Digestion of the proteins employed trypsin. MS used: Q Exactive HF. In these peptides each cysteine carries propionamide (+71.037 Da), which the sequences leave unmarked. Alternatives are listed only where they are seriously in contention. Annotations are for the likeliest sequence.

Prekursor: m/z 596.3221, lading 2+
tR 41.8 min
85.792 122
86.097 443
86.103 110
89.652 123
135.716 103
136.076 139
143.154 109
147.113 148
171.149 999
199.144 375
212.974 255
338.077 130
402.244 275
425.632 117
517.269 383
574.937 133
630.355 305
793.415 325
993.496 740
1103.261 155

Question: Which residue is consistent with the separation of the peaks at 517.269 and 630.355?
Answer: The peaks are 113.086 apart, matching leucine or isoleucine (L/I) with residue mass 113.084.

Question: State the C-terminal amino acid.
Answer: Arginine [R].

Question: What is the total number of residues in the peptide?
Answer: Residue count: 11.

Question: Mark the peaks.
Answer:
* 402.244 = y4
* 517.269 = y5
* 630.355 = y6
* 793.415 = y7
* 993.496 = y9
* 199.144 = b2
* 171.149 = a2
* 86.097 = immonium L/I
* 136.076 = immonium Y

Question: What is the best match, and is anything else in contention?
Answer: VVAEYLN(deam)GAVR
P(correct): 0.99

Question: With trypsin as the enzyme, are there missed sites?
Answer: Missed sites: 0.

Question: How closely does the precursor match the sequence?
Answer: Error in ppm: +0.1 (calculated m/z 596.3220).

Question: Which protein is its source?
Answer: Large ribosomal subunit protein mL43 (MRPL43, Q95KE5), residues 75 to 85.

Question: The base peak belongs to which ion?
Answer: It is a2 at m/z 171.149: the first 2 residues (VV), charge 1+, minus CO.